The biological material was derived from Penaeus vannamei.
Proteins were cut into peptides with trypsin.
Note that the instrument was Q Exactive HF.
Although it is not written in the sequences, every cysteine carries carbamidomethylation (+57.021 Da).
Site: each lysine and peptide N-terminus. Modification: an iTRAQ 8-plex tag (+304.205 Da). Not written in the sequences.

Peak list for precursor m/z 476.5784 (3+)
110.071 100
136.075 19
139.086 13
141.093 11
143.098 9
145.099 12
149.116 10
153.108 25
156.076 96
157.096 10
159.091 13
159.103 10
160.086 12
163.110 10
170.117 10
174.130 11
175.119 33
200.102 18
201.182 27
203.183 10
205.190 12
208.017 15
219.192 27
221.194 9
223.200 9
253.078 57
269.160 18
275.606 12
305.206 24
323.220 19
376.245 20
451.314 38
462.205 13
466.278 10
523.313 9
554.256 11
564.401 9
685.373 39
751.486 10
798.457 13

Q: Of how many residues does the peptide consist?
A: 9 residues long.

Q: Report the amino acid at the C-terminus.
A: Arginine (R).

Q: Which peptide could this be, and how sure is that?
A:
1. AFVDHYTDR (high)

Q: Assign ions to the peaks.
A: 175.12 y1 | 554.26 y4 | 376.25 b1 | 523.31 b2 | 110.07 imm. H | 136.08 imm. Y

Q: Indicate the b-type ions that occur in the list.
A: b1 and b2.